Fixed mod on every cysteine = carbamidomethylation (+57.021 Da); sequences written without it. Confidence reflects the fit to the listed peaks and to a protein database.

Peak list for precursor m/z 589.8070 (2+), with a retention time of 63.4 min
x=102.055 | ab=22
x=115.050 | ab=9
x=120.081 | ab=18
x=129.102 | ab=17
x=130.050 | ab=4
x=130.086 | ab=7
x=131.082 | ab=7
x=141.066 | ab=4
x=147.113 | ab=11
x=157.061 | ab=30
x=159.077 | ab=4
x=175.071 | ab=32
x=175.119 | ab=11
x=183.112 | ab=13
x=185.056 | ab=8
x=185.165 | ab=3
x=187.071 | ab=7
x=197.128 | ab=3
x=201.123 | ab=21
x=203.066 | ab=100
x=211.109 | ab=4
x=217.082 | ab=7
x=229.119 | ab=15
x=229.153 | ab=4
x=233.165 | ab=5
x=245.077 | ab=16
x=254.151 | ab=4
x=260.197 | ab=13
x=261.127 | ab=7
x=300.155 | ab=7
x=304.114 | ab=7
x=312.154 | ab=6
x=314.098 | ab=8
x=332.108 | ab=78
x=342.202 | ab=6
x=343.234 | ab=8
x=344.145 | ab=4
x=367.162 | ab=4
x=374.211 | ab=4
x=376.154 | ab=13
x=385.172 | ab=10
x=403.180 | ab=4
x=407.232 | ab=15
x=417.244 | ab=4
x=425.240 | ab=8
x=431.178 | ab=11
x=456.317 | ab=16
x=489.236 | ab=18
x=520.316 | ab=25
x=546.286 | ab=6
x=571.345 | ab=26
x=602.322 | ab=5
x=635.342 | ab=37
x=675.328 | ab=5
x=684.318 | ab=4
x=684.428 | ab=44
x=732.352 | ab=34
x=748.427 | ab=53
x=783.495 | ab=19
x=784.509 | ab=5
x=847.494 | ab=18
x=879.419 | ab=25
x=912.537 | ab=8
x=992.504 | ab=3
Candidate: SDEVIDLM(+15.99)IK (90%)
Theoretical neutral mass: 1177.5900 Da | Mass error: +8.0 ppm | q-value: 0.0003 | Measured neutral mass: 1177.599 Da | Order taken from the database: none
Peak labels:
mz,ion
102.055,E immonium
129.102,y1-H2O
130.086,y1-NH3
147.113,y1
175.071,a2
185.056,b2-H2O
201.123,EV-CO internal
203.066,b2
211.109,EV-H2O internal
217.082,DE-CO internal
229.119,EV internal
245.077,DE internal
260.197,y2
261.127,LM(+15.99) internal
304.114,a3
314.098,b3-H2O
332.108,b3
342.202,EVI internal
343.234,y3-CH4SO
344.145,DEV internal
374.211,LM(+15.99)I internal
376.154,DLM(+15.99) internal
403.180,a4
407.232,y3
431.178,b4
456.317,y4-CH4SO
489.236,IDLM(+15.99) internal
520.316,y4
546.286,y9++
571.345,y5-CH4SO
635.342,y5
684.428,y6-CH4SO
748.427,y6
783.495,y7-CH4SO
847.494,y7
912.537,y8-CH4SO
Probably mixed in: ADLFGEELER/2 at m/z 589.79, with y1 175.119, b2 187.071, b3 300.155, y3 417.244, y5 675.328, y6 732.352, y7 879.419, y8 992.504

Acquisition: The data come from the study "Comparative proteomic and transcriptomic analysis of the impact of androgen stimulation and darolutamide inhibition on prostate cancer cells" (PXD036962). This sample is of Homo sapiens origin. The sample: strain: VCaP; material: prostate cancer cell line. enzyme=trypsin. These are HCD spectra acquired on Q Exactive Plus.